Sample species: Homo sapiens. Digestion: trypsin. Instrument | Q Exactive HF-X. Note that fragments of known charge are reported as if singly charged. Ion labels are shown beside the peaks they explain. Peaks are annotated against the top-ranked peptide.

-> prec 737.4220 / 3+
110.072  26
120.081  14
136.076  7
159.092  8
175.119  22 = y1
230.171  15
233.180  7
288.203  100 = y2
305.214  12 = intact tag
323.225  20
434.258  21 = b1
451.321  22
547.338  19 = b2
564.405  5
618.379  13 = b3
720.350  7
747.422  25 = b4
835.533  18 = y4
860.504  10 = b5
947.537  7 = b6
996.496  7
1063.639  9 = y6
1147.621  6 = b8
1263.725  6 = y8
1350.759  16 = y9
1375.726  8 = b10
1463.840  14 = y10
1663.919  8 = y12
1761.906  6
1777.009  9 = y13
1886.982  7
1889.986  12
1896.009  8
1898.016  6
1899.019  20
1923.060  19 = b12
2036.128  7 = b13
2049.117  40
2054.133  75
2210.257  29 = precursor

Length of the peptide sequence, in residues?
It has 14 residues.

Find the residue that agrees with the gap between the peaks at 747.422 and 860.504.
A gap of 113.082 fits leucine or isoleucine (L/I), residue mass 113.084.

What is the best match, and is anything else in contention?
[TMTpro]-ELAELSAELDK[TMTpro]DLR (confident)

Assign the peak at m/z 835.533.
m/z 835.533 corresponds to y4, i.e. the last 4 residues (KDLR), charge 1+.

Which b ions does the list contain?
b1, b2, b3, b4, b5, b6, b8, b10, b12 and b13.

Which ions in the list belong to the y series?
y1, y2, y4, y6, y8, y9, y10, y12 and y13.